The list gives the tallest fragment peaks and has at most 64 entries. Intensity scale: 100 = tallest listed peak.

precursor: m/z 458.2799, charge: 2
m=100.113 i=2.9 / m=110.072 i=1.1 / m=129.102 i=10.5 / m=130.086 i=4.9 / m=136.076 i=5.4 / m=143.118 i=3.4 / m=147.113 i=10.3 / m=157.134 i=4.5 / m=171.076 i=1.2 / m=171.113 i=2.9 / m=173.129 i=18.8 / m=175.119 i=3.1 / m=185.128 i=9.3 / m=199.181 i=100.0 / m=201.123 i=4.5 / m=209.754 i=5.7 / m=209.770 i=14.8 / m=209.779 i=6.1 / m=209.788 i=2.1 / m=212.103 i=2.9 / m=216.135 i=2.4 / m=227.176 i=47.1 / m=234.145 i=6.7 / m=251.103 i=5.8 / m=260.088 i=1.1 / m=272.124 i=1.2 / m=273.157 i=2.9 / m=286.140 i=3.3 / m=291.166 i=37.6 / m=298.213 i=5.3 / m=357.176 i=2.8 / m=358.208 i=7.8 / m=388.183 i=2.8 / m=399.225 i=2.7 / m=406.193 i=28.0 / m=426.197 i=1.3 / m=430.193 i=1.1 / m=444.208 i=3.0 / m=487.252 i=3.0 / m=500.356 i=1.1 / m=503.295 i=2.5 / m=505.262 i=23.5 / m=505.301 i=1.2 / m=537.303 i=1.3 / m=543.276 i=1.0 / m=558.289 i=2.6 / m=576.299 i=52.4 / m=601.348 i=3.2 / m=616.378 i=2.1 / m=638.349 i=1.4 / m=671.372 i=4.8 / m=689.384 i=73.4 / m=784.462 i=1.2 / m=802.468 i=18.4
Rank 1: ILIAVDGSK
Estimated confidence: very strong, 99%
Modifications: none; Molecular formula: C41H74N10O13; Calculated monoisotopic mass: 914.5437 Da; Error: +1.7 ppm; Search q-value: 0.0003; Species: Macrostomum lignano; Stretches of unproven order: none
Assignments:
m=100.113 i=2.9 ? / m=110.072 i=1.1 ? / m=129.102 i=10.5 y1-H2O / m=130.086 i=4.9 y1-NH3 / m=136.076 i=5.4 ? / m=143.118 i=3.4 internal-AV-CO / m=147.113 i=10.3 y1 / m=157.134 i=4.5 internal-IA-CO / m=171.076 i=1.2 ? / m=171.113 i=2.9 internal-AV / m=173.129 i=18.8 ? / m=175.119 i=3.1 ? / m=185.128 i=9.3 internal-IA / m=199.181 i=100.0 a2 / m=201.123 i=4.5 ? / m=209.754 i=5.7 ? / m=209.770 i=14.8 ? / m=209.779 i=6.1 ? / m=209.788 i=2.1 ? / m=212.103 i=2.9 ? / m=216.135 i=2.4 y2-H2O / m=227.176 i=47.1 b2 / m=234.145 i=6.7 y2 / m=251.103 i=5.8 ? / m=260.088 i=1.1 internal-DGS / m=272.124 i=1.2 internal-VDG / m=273.157 i=2.9 y3-H2O / m=286.140 i=3.3 internal-AVD / m=291.166 i=37.6 y3 / m=298.213 i=5.3 internal-LIA / m=357.176 i=2.8 ? / m=358.208 i=7.8 ? / m=388.183 i=2.8 y4-H2O / m=399.225 i=2.7 internal-IAVD / m=406.193 i=28.0 y4 / m=426.197 i=1.3 ? / m=430.193 i=1.1 ? / m=444.208 i=3.0 ? / m=487.252 i=3.0 y5-H2O / m=500.356 i=1.1 ? / m=503.295 i=2.5 ? / m=505.262 i=23.5 y5 / m=505.301 i=1.2 ? / m=537.303 i=1.3 ? / m=543.276 i=1.0 ? / m=558.289 i=2.6 y6-H2O / m=576.299 i=52.4 y6 / m=601.348 i=3.2 ? / m=616.378 i=2.1 ? / m=638.349 i=1.4 ? / m=671.372 i=4.8 y7-H2O / m=689.384 i=73.4 y7 / m=784.462 i=1.2 y8-H2O / m=802.468 i=18.4 y8

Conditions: Species of origin: Macrostomum lignano. Experimental condition: strain: DV1; material: tail tissue; extract: deglycosylated. Peptides were produced with trypsin as the protease. Acquisition details: instrument Q Exactive, fragmentation HCD.